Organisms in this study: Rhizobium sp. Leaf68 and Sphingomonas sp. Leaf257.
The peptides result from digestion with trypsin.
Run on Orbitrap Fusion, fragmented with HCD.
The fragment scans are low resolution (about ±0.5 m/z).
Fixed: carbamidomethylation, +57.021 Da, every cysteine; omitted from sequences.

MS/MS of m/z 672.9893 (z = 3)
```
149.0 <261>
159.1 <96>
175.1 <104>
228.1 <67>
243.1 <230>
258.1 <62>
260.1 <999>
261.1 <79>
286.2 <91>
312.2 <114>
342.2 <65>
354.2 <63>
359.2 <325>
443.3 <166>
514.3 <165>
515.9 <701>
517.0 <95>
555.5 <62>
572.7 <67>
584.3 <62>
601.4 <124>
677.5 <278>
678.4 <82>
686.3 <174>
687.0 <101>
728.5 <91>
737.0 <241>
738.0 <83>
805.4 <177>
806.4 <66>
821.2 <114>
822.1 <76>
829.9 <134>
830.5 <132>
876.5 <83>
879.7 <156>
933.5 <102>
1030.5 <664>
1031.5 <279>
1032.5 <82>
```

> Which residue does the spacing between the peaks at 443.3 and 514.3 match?
The residue matching the gap of 71.0 is alanine (A), residue mass 71.0.

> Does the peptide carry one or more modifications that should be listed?
No, nothing to report.

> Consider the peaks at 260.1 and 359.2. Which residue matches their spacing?
Delta = 99.1; match: valine (V) (residue mass 99.1).

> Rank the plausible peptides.
MQVWTGLGNPGAQYAMHR
Confidence: almost certain

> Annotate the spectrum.
imm. W 159.1; y1 175.1; b2-NH3 243.1; b2 260.1; y2 312.2; b3-NH3 342.2; b3 359.2; y3 443.3; y4 514.3; y9^2 515.9; y10^2 572.7; y11^2 601.4; y13^2 or b6-NH3 686.3; y14^2 737.0; y6 805.4; y6 13C 806.4; y15^2 829.9; y7 876.5; y16^2 879.7; y8 933.5; y9 1030.5; y9 13C 1031.5

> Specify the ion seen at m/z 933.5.
The ion y8 accounts for m/z 933.5: the last 8 residues (GAQYAMHR), charge 1+.

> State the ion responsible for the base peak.
m/z 260.1 is labelled b2, which refers to the first 2 residues (MQ), charge 1+.